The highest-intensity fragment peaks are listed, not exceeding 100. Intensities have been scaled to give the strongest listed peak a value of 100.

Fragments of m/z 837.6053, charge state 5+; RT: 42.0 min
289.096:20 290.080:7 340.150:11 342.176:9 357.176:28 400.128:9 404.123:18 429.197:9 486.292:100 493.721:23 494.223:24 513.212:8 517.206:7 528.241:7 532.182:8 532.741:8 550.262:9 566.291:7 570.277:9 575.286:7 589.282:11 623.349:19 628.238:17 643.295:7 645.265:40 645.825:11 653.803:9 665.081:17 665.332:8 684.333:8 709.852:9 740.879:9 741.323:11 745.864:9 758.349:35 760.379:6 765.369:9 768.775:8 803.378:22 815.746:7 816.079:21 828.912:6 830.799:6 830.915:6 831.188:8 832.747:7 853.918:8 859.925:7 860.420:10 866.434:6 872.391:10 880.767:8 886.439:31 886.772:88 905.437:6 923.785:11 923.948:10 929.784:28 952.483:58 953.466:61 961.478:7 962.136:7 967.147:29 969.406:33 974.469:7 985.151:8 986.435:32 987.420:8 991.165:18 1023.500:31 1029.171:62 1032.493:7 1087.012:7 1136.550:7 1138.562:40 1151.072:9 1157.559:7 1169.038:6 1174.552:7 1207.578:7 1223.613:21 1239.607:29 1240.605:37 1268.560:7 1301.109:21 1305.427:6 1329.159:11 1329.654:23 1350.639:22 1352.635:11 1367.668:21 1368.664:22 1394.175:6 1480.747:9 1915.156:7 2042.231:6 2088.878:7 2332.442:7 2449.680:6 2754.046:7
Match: LNEC[Carbamidomethyl]QLNNLN[Deamidated]ALEPDHRVESEGGLIQTWNSQHPELK
Match confidence: 75%
Also possible: LNEC[Carbamidomethyl]QLNNLNALEPDHR[Deamidated]VESEGGLIQTWNSQHPELK 15%
The doubt is over which residue is modified.
Measured neutral mass: 4182.990 Da
Peaks accounted for (top candidate): 486.292 y4, 623.349 y5 +H, 952.483 y8 +NSQ, 1138.562 y9 +W, 1239.607 y10 +T, 1367.668 y11 +Q, 684.333 y11++, 1480.747 y12 +I, 740.879 y12++, 815.746 y21+++, 1329.159 y23++ +PD, 886.439 y23+++, 967.147 y25+++ +LE, 1029.171 y27+++ +N[Deamidated]A, 357.176 b3 +LNE, 517.206 b4 +C[Carbamidomethyl], 645.265 b5 +Q, 758.349 b6 +L, 872.391 b7 +N, 986.435 b8 +N, 1174.552 b20++, 1352.635 b24++, 1350.639 y11-NH3, 953.466 y17-H2O++, 340.150 b3-NH3, 628.238 b5-NH3, 741.323 b6-NH3, 969.406 b8-NH3, 1268.560 b11-NH3, 289.096 int(C[Carbamidomethyl]Q), 290.080 int(EC[Carbamidomethyl]), 342.176 int(LNN), 404.123 int(NEC[Carbamidomethyl]), 429.197 int(N[Deamidated]ALE), 532.182 int(NEC[Carbamidomethyl]Q), 886.772 y23+++ M+1, 1240.605 y10 M+1, 1329.654 y23++ M+1, 1368.664 y11 M+1

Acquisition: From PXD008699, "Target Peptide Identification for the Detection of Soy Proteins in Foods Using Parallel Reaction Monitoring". Organism(s): Glycine max. Sample conditions: material: seed (soy ingredient); extract: Tris-HCl urea DTT PVPP buffer, tryptic digest. Proteolytic enzyme: trypsin. The spectra come from Q Exactive, and fragmentation was by HCD.